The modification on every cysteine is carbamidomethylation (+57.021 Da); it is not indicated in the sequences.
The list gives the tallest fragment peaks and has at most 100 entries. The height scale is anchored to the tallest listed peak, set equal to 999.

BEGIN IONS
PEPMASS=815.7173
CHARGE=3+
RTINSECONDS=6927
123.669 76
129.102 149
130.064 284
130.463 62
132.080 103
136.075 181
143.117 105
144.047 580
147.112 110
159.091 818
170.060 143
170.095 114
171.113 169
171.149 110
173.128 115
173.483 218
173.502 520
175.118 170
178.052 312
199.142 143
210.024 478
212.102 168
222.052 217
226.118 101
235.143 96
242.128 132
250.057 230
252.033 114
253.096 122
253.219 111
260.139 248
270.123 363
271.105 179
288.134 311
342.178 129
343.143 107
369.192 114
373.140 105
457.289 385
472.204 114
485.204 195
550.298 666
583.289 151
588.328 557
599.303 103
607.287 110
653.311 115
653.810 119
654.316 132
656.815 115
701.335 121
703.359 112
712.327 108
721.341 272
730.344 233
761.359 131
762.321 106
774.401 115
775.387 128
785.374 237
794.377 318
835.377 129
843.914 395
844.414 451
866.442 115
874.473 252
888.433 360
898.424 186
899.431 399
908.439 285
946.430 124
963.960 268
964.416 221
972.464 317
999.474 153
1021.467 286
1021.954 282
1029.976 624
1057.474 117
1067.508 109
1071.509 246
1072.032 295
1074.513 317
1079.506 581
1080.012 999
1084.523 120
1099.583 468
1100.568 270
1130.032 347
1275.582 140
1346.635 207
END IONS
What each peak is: 147.112 = y1 +K | 457.289 = y4 +PGR | 588.328 = y5 +M | 703.359 = y6 +D | 774.401 = y7 +A | 888.433 = y8 +N | 1074.513 = y9 +W | 656.815 = y11(2+) +TH | 730.344 = y12(2+) +F | 794.377 = y13(2+) +Q | 843.914 = y14(2+) +V | 972.464 = y16(2+) +EQ | 1029.976 = y17(2+) +D | 1079.506 = y18(2+) +V | 1130.032 = y19(2+) +T | 288.134 = b2 +WT | 129.102 = y1-18 | 1057.474 = y9-17 | 721.341 = y12-18(2+) | 785.374 = y13-18(2+) | 899.431 = y15-17(2+) | 963.960 = y16-17(2+) | 1021.467 = y17-17(2+) | 270.123 = b2-18 | 369.192 = b3-18 | 260.139 = a2 | 472.204 = int. VDEQ | 159.091 = imm W | 844.414 = y14(2+) 13C | 1080.012 = y18(2+) 13C
Leading candidate: WTVDEQVQFTHWNADMPGRK, probability 99%
Formula: C109H157N31O32S; Intensity explained: 47%; Bonds covered: 15 of 19; Species: Mus musculus; Observed mass: 2444.130 Da

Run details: The sample derives from Mus musculus. The study asks why tumor-associated macrophages cross-present antigens poorly, linking this to hyperactive lysosomal cysteine protease activity, and tests a lysosome-targeted DNA nanodevice (E64-DNA) that inhibits these proteases in mouse tumor models. Proteomics compared whole-cell lysates of M1 and M2 bone marrow-derived macrophages and sorted M1-like and M2-like tumor-associated macrophages. Cleaved with trypsin. Precursors were fragmented using HCD; instrument: Orbitrap Fusion Lumos.